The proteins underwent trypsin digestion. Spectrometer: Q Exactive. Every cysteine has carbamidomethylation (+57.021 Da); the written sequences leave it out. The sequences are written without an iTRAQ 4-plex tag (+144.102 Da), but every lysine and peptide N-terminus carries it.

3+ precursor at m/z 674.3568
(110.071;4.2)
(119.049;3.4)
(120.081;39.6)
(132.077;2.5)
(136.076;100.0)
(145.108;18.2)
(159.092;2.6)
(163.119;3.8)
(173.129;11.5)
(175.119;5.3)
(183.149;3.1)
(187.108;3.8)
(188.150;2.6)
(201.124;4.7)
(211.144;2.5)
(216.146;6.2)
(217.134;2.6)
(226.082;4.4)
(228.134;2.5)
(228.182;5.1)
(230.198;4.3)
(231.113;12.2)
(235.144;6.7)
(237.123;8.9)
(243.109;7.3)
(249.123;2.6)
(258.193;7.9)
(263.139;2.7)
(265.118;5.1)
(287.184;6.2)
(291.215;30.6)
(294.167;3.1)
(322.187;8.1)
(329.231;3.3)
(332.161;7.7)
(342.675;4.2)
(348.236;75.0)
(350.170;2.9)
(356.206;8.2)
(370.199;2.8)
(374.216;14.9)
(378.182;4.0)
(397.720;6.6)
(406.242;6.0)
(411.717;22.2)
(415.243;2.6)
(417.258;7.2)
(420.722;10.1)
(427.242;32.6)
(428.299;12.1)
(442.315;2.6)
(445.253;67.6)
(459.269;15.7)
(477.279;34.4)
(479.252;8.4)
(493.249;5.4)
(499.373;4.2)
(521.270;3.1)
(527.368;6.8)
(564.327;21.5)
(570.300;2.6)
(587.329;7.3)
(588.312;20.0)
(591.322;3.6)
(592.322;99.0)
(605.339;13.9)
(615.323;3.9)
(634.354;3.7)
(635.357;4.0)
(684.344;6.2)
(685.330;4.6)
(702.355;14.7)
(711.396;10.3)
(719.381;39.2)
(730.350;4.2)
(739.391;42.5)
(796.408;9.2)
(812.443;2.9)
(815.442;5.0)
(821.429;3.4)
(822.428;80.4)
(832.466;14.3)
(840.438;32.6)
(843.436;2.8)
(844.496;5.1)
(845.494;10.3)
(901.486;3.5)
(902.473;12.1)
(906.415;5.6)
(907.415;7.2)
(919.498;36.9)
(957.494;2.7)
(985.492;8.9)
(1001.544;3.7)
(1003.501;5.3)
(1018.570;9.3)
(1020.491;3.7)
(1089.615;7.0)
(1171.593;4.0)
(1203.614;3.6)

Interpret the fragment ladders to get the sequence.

The 3+ precursor at m/z 674.3568 corresponds to a neutral mass of 2020.049 Da.

y ions, from the C-terminus, starting at water plus a proton (19.018):
y1 291.215: +272.197 = K(+144.10)
y2 348.236: +57.021 = G
y3 477.279: +129.043 = E
y4 605.339: +128.060 = Q
y5 719.381: +114.042 = N
y6 832.466: +113.085 = L/I
y7 919.498: +87.032 = S
y8 1018.570: +99.072 = V
MH+ minus the last y ion: 1002.49 = a gap (residues unknown)

Series: b; read from: N-terminus; start: a proton (1.007):
b1 216.146: +215.139 = A with the terminal +144.10
b2 287.184: +71.038 = A
b3 374.216: +87.032 = S
b4 445.253: +71.037 = A
b5 592.322: +147.069 = F
b6 739.391: +147.069 = F
b7 840.438: +101.047 = T
b8 1003.501: +163.063 = Y

Peptide: AASAFFTYVSLNQEGK | calculated mass: 2020.051 Da. The masses do not tell L from I, so that choice is not read from the ladders.

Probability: 0.99
What each peak is: 120.08 imm F | 136.08 imm Y | 145.11 intact tag | 173.13 internal SL-CO | 187.11 internal VS | 188.15 a1 | 201.12 internal SL | 216.15 b1 | 228.13 internal LN | 231.11 internal FT-H2O | 235.14 internal YV-CO | 237.12 internal TY-CO | 243.11 internal NQ | 249.12 internal FT | 263.14 internal YV | 265.12 internal TY | 287.18 b2 | 291.22 y1 | 294.17 y4-H2O++ | 332.16 internal YVS-H2O | 348.24 y2 | 350.17 internal YVS | 356.21 b3-H2O | 374.22 b3 | 417.26 a4 | 427.24 b4-H2O | 445.25 b4 | 459.27 y3-H2O | 477.28 y3 | 564.33 a5 | 587.33 y4-H2O | 588.31 y4-NH3 | 591.32 y9++ | 592.32 b5 | 605.34 y4 | 702.36 y5-NH3 | 711.40 a6 | 719.38 y5 | 739.39 b6 | 812.44 a7 | 815.44 y6-NH3 | 822.43 b7-H2O | 832.47 y6 | 840.44 b7 | 901.49 y7-H2O | 902.47 y7-NH3 | 919.50 y7 | 985.49 b8-H2O | 1001.54 y8-NH3 | 1003.50 b8 | 1018.57 y8 | 1171.59 b10-H2O